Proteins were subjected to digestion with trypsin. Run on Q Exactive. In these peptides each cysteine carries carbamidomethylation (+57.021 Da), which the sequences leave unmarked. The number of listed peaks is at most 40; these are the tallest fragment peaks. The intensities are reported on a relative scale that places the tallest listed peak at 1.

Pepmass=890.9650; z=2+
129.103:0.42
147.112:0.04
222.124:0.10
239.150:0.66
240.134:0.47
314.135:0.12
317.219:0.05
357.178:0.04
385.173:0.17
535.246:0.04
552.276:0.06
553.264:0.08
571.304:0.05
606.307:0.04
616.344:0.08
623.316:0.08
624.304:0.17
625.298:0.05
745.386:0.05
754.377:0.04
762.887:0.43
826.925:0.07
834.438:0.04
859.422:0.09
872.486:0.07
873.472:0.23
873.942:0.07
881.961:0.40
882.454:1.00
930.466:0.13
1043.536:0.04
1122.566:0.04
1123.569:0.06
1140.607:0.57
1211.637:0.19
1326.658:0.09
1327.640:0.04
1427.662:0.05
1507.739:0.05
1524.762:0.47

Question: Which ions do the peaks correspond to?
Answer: y1 +K (147.112), y3 +GL (317.219), y6 +ANN (616.344), y7 +E (745.386), y8 +N (859.422), y9 +A (930.466), y10 +I (1043.536), y11 +P (1140.607), y12 +A (1211.637), y13 +D (1326.658), y15 +PT (1524.762), y15 2+ (762.887), y16 2+ +K (826.925), y1-H2O (129.103), y11-NH3 (1123.569), y15-NH3 (1507.739), y15-NH3 2+ (754.377), b2-H2O (239.150), b2-NH3 (240.134), b5-H2O (552.276), b5-NH3 (553.264), b6-H2O (623.316), b6-NH3 (624.304), b8-NH3 (834.438), precursor-H2O 2+ (881.961), precursor-NH3 2+ (882.454), internal PTD (314.135), internal PTDA (385.173)

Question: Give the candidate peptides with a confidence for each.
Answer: QKPTDAPIANEANNGLK (very strong, 99%)

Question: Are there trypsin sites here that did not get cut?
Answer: It has none.

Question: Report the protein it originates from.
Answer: Peptidyl-prolyl cis-trans isomerase (C7S16_1276, A0AAW9CYJ9, Burkholderia thailandensis), residues 61 to 77.

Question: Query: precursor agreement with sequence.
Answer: The error is +2.2 ppm relative to the theoretical m/z of 890.9630.

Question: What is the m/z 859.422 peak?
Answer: The ion y8 gives the peak at m/z 859.422; it corresponds to the last 8 residues (NEANNGLK), charge 1+.